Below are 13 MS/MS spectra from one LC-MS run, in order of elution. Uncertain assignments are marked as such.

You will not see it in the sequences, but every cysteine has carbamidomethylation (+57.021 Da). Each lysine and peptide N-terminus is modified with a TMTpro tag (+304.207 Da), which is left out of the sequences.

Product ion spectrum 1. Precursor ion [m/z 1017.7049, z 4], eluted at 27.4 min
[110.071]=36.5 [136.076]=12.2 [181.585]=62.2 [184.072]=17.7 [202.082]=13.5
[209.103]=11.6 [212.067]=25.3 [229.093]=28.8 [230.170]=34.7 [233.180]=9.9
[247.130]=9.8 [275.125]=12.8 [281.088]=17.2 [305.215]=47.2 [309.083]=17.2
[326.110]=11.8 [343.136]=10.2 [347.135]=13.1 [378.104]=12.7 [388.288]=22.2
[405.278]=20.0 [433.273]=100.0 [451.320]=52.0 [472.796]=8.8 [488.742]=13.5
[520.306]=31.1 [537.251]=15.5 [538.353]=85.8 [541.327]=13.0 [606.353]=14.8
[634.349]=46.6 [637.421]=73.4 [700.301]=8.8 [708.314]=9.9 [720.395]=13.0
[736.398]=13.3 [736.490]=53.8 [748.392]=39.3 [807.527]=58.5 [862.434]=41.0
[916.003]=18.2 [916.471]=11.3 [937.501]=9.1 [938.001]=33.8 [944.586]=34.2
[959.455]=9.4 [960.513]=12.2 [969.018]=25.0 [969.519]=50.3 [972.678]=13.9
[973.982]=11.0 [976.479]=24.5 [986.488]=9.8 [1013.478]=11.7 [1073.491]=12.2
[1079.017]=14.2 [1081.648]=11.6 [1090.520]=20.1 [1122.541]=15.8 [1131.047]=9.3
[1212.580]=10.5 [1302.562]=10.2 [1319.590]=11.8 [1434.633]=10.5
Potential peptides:
- QSNNNNNNDNNYS[Phospho]NNNNNNSSNHHHAVVSK	35%
- QSNNNNNNDNNYSNNNNNNS[Phospho]SNHHHAVVSK	30%
- QSNNNNNNDNNYSNNNNNNSS[Phospho]NHHHAVVSK	30%
Observed mass: 4066.790 Da
Assignments under the best match: 110.071 H immonium, 136.076 Y immonium, 184.072 int(SN-H2O), 202.082 int(SN), 209.103 int(HA), 229.093 int(NN), 247.130 int(HH-CO), 275.125 int(HH), 305.215 cleaved tag, 343.136 int(NNN), 405.278 a1, 433.273 b1, 451.320 y1, 472.796 y6²⁺, 520.306 b2, 538.353 y2, 541.327 y7²⁺, 606.353 a3, 634.349 b3, 637.421 y3, 720.395 a4, 736.490 y4, 748.392 b4, 807.527 y5, 862.434 b5, 944.586 y6, 959.455 b6-NH3, 976.479 b6, 1073.491 b7-NH3, 1081.648 y7, 1090.520 b7, 1302.562 b9-NH3, 1319.590 b9

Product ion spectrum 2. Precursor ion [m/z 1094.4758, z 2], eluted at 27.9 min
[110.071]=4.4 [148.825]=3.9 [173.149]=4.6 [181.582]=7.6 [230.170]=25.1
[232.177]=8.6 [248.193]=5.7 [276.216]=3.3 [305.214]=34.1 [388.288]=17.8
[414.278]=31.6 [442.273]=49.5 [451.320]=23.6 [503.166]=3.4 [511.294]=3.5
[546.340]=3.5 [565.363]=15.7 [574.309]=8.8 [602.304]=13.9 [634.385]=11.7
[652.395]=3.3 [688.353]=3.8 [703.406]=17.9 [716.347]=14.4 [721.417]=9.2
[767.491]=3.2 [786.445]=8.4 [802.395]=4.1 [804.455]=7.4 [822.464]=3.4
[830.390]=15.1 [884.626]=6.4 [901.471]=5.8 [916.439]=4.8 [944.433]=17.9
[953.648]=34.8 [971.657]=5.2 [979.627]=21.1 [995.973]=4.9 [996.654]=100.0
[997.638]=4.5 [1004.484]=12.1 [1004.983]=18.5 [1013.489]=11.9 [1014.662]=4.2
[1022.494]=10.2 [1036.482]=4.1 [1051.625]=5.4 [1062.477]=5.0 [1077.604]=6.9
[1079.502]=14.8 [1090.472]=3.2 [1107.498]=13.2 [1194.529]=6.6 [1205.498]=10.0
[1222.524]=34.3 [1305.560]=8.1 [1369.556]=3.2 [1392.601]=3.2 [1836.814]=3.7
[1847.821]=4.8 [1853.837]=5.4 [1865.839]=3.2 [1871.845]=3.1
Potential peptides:
- HCNNNYDM[Oxidation]S[Phospho]SNK	65%
- HCNNNYDM[Oxidation]SS[Phospho]NK	30%
Observed mass: 2186.937 Da
Assignments under the best match: 110.071 H immonium, 305.214 cleaved tag, 414.278 a1, 442.273 b1, 451.320 y1, 503.166 int(CNNN), 565.363 y2, 574.309 a2, 602.304 b2, 634.385 y3-H2O, 652.395 y3, 688.353 a3, 716.347 b3, 721.417 y4-H3PO4, 802.395 a4, 830.390 b4, 916.439 a5, 944.433 b5, 1062.477 precursor-CH4SO²⁺, 1079.502 a6, 1090.472 b6-NH3, 1107.498 b6, 1194.529 a7, 1205.498 b7-NH3, 1222.524 b7, 1305.560 b8-CH4SO, 1369.556 b8

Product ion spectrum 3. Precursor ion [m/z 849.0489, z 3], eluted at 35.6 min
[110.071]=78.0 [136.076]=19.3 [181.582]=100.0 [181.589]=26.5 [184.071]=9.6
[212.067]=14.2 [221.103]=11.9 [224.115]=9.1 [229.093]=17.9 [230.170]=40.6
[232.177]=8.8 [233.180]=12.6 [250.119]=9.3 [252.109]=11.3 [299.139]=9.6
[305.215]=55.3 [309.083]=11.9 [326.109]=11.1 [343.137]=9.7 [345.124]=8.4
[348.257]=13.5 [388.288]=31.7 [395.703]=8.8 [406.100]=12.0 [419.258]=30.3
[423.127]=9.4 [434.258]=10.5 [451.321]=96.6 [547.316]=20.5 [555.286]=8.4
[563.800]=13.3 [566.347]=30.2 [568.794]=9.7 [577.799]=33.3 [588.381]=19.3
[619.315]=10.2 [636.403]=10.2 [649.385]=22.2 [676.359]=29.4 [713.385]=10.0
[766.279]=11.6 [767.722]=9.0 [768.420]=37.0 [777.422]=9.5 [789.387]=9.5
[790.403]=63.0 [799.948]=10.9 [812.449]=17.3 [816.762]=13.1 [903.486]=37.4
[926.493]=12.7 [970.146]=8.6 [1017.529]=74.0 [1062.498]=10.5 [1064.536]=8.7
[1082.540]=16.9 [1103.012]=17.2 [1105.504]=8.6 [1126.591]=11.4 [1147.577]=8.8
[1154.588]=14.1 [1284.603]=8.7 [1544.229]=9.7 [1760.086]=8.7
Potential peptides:
- NQENINHM[Oxidation]SS[Phospho]NYM[Oxidation]DK	45%
- NQENINHM[Oxidation]S[Phospho]SNYM[Oxidation]DK	35%
- NQENINHM[Oxidation]SSNY[Phospho]M[Oxidation]DK	15%
Observed mass: 2544.125 Da
Assignments under the best match: 110.071 H immonium, 136.076 Y immonium, 224.115 int(NH-CO), 252.109 int(NH), 305.215 cleaved tag, 419.258 b1, 451.321 y1, 547.316 b2, 566.347 y2, 568.794 b7-H2O²⁺, 577.799 b7²⁺, 649.385 y3-CH4SO, 676.359 b3, 713.385 y3, 790.403 b4, 812.449 y4-CH4SO, 903.486 b5, 926.493 y5-CH4SO, 1017.529 b6, 1126.591 a7, 1154.588 b7, 1284.603 b8-NH3

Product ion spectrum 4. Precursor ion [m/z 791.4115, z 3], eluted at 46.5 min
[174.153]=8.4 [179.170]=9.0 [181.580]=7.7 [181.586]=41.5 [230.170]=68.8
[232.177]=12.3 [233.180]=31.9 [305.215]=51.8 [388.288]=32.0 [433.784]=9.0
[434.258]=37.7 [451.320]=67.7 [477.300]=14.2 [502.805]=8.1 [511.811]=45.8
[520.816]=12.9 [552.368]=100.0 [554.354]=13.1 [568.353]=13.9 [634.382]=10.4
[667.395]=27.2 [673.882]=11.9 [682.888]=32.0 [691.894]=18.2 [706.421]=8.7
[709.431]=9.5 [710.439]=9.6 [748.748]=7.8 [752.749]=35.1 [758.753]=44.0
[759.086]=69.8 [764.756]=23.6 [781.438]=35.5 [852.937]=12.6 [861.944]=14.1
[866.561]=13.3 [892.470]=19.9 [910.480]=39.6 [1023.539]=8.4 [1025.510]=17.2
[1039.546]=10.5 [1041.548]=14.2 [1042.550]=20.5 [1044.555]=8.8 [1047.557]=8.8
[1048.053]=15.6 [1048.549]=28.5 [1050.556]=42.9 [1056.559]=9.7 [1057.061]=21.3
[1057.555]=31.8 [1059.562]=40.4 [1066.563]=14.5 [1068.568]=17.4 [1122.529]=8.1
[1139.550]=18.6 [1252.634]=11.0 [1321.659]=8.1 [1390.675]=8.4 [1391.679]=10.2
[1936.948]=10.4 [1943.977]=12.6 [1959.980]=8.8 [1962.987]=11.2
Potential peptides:
- EKSS[Phospho]INDENDTK	98%
Error: +1.6 ppm
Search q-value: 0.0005
Observed mass: 2371.213 Da
Assignments: 305.215 cleaved tag, 433.784 b2²⁺, 434.258 b1, 451.320 y1, 477.300 b3²⁺, 511.811 b4-H3PO4²⁺, 552.368 y2, 568.353 b5-H3PO4²⁺, 667.395 y3, 682.888 b7-H3PO4²⁺, 758.753 precursor-H3PO4³⁺, 759.086 precursor-H3PO4³⁺ 13C, 781.438 y4, 861.944 b10-H3PO4²⁺, 866.561 b2, 892.470 y5-H2O, 910.480 y5, 1025.510 y6, 1122.529 y7-NH3, 1139.550 y7, 1252.634 y8, 1321.659 y9-H3PO4

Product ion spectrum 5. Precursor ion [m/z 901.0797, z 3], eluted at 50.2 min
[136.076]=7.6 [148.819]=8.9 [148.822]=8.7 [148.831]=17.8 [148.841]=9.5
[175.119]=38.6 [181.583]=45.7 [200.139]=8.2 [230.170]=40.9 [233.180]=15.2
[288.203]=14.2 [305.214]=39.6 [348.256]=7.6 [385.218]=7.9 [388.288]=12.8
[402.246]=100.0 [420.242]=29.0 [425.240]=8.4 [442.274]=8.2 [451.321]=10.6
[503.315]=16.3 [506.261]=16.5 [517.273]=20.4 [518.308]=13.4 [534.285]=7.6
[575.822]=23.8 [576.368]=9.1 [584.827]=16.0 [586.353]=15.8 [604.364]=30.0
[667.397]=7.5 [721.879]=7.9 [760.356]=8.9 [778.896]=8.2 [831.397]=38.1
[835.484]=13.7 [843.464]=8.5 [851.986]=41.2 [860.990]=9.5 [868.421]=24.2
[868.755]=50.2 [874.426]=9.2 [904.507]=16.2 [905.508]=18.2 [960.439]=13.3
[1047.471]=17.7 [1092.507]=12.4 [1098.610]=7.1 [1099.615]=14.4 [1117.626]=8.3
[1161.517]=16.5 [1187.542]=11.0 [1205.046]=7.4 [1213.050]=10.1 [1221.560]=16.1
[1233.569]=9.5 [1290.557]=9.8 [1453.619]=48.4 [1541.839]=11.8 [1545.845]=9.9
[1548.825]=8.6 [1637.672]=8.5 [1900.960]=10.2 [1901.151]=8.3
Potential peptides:
- DNKS[Phospho]DYENSEANEDNIR	99%
Error: +0.4 ppm
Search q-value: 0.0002
Observed mass: 2700.217 Da
Assignments: 136.076 Y immonium, 175.119 y1, 288.203 y2, 305.214 cleaved tag, 385.218 y3-NH3, 402.246 y3, 420.242 b1, 517.273 y4, 518.308 b4-H3PO4²⁺, 534.285 b2, 575.822 b5-H3PO4²⁺, 721.879 b7-H3PO4²⁺, 760.356 y6, 778.896 b8-H3PO4²⁺, 831.397 y7, 868.421 precursor-H3PO4³⁺, 868.755 precursor-H3PO4³⁺ 13C, 960.439 y8, 1047.471 y9, 1092.507 y16-H3PO4²⁺, 1161.517 y10, 1290.557 y11, 1453.619 y12, 1637.672 y14-H3PO4

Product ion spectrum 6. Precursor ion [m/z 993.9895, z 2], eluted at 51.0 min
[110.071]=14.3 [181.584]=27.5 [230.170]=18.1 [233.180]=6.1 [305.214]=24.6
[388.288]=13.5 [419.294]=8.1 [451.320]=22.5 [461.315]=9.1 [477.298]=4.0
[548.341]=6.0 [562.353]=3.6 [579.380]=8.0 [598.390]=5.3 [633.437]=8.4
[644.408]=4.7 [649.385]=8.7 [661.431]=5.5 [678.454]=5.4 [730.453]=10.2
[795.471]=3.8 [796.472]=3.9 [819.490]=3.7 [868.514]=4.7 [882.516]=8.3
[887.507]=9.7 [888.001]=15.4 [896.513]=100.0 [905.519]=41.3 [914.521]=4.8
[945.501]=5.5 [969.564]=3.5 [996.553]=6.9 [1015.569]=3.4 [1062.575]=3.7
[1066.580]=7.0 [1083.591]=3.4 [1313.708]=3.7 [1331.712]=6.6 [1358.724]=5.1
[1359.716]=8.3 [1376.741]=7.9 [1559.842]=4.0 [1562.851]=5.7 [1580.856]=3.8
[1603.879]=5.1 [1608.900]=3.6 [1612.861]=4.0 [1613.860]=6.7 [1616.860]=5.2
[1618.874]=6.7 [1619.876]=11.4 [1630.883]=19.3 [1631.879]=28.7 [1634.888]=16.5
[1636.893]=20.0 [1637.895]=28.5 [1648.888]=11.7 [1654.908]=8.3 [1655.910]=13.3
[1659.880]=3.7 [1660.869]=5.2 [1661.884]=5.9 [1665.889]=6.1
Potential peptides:
- RSLS[Phospho]HES[Phospho]QFK	90%
Error: +1.1 ppm
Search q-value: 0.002
Observed mass: 1985.964 Da
Assignments: 110.071 H immonium, 305.214 cleaved tag, 451.320 y1, 461.315 b1, 548.341 b2, 598.390 y2, 633.437 a3, 644.408 b3-NH3, 661.431 b3, 730.453 b4-H3PO4, 795.471 y4-H3PO4, 796.472 y4-H3PO4 13C, 996.553 b6-H3PO4

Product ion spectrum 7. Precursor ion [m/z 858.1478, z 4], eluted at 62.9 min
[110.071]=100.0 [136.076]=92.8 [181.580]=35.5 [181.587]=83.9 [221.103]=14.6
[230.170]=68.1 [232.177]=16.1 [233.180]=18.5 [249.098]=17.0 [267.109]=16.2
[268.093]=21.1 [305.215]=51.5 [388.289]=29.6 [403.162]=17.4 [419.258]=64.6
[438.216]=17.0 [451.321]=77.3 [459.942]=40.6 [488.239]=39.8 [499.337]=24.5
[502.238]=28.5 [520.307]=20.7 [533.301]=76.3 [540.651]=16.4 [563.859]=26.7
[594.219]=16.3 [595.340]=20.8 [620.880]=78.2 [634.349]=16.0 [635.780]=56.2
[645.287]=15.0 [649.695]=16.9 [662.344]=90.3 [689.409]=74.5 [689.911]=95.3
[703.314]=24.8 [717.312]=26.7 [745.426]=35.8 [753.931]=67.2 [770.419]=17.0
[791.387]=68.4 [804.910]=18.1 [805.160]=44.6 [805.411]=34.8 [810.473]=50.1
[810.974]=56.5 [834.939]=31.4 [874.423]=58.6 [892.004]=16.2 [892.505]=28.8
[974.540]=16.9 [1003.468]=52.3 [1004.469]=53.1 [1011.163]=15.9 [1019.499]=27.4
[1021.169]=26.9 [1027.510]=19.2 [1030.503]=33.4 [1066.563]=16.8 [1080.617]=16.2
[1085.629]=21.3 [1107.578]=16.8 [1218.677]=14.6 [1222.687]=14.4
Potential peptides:
- NNEET[Phospho]ETS[Phospho]DYYIEHNENKK	75%
- NNEET[Phospho]ET[Phospho]SDYYIEHNENKK	15%
- NNEET[Phospho]ETSDY[Phospho]YIEHNENKK	5%
Observed mass: 3428.562 Da
Assignments under the best match: 110.071 H immonium, 136.076 Y immonium, 249.098 int(EH-H2O), 267.109 int(EH), 305.215 cleaved tag, 419.258 b1, 451.321 y1, 459.942 y6³⁺, 499.337 y3²⁺, 533.301 b2, 540.651 y8³⁺, 563.859 y4²⁺, 620.880 y5²⁺, 634.349 a3, 662.344 b3, 689.409 y6²⁺, 689.911 y6²⁺ 13C, 753.931 y7²⁺, 791.387 b4, 810.473 y8²⁺, 810.974 y8²⁺ 13C, 874.423 b5-H3PO4, 892.004 y9²⁺, 892.505 y9²⁺ 13C, 1003.468 b6-H3PO4, 1004.469 b6-H3PO4 13C

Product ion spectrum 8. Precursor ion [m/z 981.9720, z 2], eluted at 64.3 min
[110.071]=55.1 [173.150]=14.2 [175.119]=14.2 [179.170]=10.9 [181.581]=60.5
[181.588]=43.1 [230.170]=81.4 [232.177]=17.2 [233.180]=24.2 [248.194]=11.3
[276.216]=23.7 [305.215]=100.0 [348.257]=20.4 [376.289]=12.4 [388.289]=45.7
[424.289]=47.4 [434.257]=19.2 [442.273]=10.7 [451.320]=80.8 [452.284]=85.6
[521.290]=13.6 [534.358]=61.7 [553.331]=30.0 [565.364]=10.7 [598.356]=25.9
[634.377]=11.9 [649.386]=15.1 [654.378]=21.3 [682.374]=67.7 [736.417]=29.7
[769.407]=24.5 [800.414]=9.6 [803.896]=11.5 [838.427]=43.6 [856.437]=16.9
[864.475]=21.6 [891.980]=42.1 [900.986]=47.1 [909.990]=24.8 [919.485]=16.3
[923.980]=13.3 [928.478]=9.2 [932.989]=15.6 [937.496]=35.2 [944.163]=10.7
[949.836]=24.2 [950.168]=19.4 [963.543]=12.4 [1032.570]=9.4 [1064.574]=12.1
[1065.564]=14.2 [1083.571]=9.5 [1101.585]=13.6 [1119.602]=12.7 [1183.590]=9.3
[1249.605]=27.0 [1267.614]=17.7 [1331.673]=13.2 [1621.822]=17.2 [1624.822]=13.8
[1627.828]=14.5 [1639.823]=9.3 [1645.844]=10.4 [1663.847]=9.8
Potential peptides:
- FTESS[Phospho]VQSDM[Oxidation]K	70%
- FTESSVQS[Phospho]DM[Oxidation]K	25%
Observed mass: 1961.929 Da
Assignments under the best match: 305.215 cleaved tag, 424.289 a1, 451.320 y1, 452.284 b1, 534.358 y2-CH4SO, 553.331 b2, 598.356 y2, 649.386 y3-CH4SO, 654.378 a3, 682.374 b3, 736.417 y4-CH4SO, 769.407 b4, 800.414 y4, 838.427 b5-H3PO4, 864.475 y5-CH4SO, 928.478 y5, 932.989 precursor-H3PO4²⁺, 937.496 b6-H3PO4, 963.543 y6-CH4SO, 1065.564 b7-H3PO4, 1183.590 y8-H3PO4, 1267.614 b9-H3PO4

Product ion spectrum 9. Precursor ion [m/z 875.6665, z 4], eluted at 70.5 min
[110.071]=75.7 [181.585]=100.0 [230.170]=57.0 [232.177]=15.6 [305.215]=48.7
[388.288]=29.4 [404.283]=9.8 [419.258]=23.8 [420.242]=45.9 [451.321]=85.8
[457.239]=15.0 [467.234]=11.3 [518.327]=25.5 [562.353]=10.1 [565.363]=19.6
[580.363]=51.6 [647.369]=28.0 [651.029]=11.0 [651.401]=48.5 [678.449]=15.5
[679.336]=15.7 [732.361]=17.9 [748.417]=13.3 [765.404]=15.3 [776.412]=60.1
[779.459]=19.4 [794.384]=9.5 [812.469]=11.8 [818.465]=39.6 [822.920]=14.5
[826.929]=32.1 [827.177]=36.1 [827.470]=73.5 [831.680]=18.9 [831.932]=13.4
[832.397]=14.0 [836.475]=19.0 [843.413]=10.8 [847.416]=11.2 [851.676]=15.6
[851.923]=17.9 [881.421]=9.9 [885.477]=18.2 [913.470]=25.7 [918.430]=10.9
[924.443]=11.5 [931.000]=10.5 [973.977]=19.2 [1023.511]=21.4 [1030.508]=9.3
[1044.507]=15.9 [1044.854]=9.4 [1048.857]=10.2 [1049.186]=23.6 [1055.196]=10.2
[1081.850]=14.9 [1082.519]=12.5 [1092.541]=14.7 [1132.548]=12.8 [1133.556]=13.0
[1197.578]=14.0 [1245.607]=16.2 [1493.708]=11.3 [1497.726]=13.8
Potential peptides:
- NVEEHPYECVREVVHS[Phospho]ENEQAEK	85%
Error: -0.1 ppm
Observed mass: 3498.637 Da
Assignments: 110.071 H immonium, 305.215 cleaved tag, 419.258 b1, 451.321 y1, 457.239 b5²⁺, 518.327 b2, 562.353 y2-H2O, 580.363 y2, 647.369 b3, 651.401 y3, 679.336 y9-H3PO4²⁺, 748.417 a4, 776.412 b4, 779.459 y4, 885.477 a5, 913.470 b5

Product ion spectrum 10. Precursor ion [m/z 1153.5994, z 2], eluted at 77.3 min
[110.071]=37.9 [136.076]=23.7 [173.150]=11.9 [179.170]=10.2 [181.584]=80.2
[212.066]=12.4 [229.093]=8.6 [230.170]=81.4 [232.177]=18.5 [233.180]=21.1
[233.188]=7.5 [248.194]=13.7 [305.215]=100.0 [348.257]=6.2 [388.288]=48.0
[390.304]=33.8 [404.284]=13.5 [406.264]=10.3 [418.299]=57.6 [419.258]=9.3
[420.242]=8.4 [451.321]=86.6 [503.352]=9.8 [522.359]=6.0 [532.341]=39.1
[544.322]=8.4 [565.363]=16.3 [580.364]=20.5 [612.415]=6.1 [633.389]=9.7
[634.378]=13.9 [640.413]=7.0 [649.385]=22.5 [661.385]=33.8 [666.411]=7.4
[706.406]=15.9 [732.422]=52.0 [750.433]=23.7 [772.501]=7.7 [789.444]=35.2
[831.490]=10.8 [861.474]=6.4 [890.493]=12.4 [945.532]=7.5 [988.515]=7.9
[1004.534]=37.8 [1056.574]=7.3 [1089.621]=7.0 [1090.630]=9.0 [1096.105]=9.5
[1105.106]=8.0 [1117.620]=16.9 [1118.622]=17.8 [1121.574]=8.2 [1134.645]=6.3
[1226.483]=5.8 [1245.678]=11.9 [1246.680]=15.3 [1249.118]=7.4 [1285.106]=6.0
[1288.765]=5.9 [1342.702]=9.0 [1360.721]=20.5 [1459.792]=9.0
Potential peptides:
- LNEQTNLQNVTS[Phospho]EK	90%
- LNEQTNLQNVT[Phospho]SEK	5%
Error: +1.3 ppm
Observed mass: 2305.184 Da
Assignments under the best match: 305.215 cleaved tag, 390.304 a1, 418.299 b1, 451.321 y1, 532.341 b2, 580.364 y2, 633.389 a3, 649.385 y3-H3PO4, 661.385 b3, 750.433 y4-H3PO4, 789.444 b4, 890.493 b5, 1004.534 b6, 1089.621 a7, 1090.630 a7 13C, 1117.620 b7, 1118.622 b7 13C, 1245.678 b8, 1246.680 b8 13C, 1342.702 b9-NH3

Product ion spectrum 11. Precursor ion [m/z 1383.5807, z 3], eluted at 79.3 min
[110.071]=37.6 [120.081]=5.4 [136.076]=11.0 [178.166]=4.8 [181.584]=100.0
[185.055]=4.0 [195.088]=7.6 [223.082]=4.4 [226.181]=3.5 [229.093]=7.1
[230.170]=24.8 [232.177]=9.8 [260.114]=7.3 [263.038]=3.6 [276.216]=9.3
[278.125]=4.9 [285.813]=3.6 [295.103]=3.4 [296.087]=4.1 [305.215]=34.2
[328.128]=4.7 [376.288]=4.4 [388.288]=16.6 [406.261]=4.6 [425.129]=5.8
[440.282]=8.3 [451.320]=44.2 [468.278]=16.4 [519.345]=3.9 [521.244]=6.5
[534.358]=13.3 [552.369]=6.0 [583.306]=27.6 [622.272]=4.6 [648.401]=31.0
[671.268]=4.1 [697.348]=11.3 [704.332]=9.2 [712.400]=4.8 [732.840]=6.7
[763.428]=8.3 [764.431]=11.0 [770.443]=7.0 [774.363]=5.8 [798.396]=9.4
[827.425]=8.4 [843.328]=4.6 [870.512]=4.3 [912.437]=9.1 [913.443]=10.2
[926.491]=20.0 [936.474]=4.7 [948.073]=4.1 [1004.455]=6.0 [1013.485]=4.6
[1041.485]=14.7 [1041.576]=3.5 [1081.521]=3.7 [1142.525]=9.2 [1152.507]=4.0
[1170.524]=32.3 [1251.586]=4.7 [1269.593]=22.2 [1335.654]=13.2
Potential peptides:
- YDNTNEEVHGM[Oxidation]FQS[Phospho]DEEYDNNNLYDNM[Oxidation]K	50%
- YDNTNEEVHGM[Oxidation]FQSDEEYDNNNLY[Phospho]DNM[Oxidation]K	20%
- YDNTNEEVHGM[Oxidation]FQSDEEY[Phospho]DNNNLYDNM[Oxidation]K	15%
Observed mass: 4147.720 Da
Assignments under the best match: 110.071 H immonium, 120.081 F immonium, 136.076 Y immonium, 305.215 cleaved tag, 440.282 a1, 451.320 y1, 468.278 b1, 534.358 y2-CH4SO, 583.306 b2, 648.401 y3-CH4SO, 697.348 b3, 712.400 y3, 763.428 y4-CH4SO, 798.396 b4, 827.425 y4, 912.437 b5, 913.443 b5 13C, 926.491 y5-CH4SO, 1013.485 a6, 1041.485 b6, 1142.525 a7, 1152.507 b7-H2O, 1170.524 b7, 1251.586 b8-H2O, 1269.593 b8

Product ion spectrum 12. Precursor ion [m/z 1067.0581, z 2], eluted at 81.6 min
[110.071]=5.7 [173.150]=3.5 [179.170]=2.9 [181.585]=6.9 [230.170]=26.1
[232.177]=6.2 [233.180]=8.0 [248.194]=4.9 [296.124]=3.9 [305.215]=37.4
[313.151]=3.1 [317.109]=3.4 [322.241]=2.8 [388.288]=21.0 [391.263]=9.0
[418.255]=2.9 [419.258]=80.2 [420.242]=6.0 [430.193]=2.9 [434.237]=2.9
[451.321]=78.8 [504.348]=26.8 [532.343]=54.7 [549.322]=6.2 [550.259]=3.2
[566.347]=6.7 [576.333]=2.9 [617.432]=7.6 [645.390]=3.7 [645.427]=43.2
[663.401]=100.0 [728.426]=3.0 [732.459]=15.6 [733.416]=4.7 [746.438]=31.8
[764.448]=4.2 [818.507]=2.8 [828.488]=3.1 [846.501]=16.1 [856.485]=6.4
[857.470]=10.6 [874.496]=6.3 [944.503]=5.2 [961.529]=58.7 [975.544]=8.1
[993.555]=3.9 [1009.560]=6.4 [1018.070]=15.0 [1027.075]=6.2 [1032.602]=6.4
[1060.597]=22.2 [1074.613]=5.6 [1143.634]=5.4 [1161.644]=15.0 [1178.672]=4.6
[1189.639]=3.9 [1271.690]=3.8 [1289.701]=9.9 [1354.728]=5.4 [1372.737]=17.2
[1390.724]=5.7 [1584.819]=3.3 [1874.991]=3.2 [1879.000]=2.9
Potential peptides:
- NILSNDVTQT[Phospho]PDK	99%
Error: +0.2 ppm
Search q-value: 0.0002
Observed mass: 2132.102 Da
Assignments: 305.215 cleaved tag, 317.109 int(SND), 391.263 a1, 419.258 b1, 430.193 int(LSND), 451.321 y1, 504.348 a2, 532.343 b2, 549.322 y2-NH3, 566.347 y2, 617.432 a3, 645.390 y3-H2O, 645.427 b3, 663.401 y3, 732.459 b4, 746.438 y4-H3PO4, 818.507 a5, 828.488 b5-H2O, 846.501 b5, 874.496 y5-H3PO4, 944.503 b6-NH3, 961.529 b6, 975.544 y6-H3PO4, 1018.070 precursor-H3PO4²⁺, 1032.602 a7, 1060.597 b7, 1074.613 y7-H3PO4, 1143.634 b8-H2O, 1161.644 b8, 1189.639 y8-H3PO4, 1271.690 b9-H2O, 1289.701 b9, 1372.737 b10-H3PO4, 1390.724 y10-H3PO4, 1584.819 b12-H3PO4

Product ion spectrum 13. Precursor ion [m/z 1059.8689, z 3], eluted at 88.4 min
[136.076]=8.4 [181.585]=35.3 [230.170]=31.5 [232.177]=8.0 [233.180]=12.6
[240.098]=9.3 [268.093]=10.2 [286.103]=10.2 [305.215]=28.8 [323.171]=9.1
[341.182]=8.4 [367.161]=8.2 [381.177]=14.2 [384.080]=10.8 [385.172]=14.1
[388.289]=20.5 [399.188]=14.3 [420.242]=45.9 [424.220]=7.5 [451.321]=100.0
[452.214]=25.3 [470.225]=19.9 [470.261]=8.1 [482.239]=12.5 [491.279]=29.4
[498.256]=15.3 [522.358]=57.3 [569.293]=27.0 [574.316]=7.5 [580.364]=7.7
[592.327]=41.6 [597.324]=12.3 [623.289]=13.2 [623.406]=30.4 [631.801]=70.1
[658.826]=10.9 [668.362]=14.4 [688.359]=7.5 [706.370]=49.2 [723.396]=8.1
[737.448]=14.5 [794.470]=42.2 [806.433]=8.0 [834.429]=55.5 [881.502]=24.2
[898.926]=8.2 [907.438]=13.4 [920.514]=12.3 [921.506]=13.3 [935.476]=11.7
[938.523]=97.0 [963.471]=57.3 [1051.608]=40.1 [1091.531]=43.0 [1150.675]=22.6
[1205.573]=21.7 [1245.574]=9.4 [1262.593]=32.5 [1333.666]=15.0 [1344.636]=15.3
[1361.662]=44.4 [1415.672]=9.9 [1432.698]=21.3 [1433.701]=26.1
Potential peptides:
- DATNQEQNGVALS[Phospho]SEVVIGSGNTAK	50%
- DATNQEQNGVALSS[Phospho]EVVIGSGNTAK	45%
Observed mass: 3176.585 Da
Assignments under the best match: 305.215 cleaved tag, 384.080 int(S[Phospho]SE), 420.242 b1, 451.321 y1, 491.279 b2, 522.358 y2, 574.316 b3-H2O, 592.327 b3, 623.406 y3, 688.359 b4-H2O, 706.370 b4, 737.448 y4, 794.470 y5, 806.433 a5, 834.429 b5, 881.502 y6, 920.514 y7-H2O, 921.506 y7-NH3, 935.476 a6, 938.523 y7, 963.471 b6, 1051.608 y8, 1091.531 b7, 1150.675 y9, 1205.573 b8, 1245.574 b9-NH3, 1262.593 b9, 1333.666 a10, 1344.636 b10-NH3, 1361.662 b10, 1415.672 b11-NH3, 1432.698 b11, 1433.701 b11 13C

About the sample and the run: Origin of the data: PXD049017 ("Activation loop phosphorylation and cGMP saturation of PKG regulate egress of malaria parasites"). The specimen is from Plasmodium falciparum 3D7. Sample conditions: strain: 3D7; material: schizonts; treatment: compound 2 for 2 h then washout for 15 min; extract: phosphopeptides (SMOAC TiO2 and Fe-NTA), high pH reversed-phase fraction; tmt mix: PKG-GFP control, pkg T695A and pkg T695E lines (rapamycin treated), 3 biological x 2 technical replicates; fraction: 4. The proteins were cleaved with trypsin. Setup: Orbitrap Eclipse, HCD.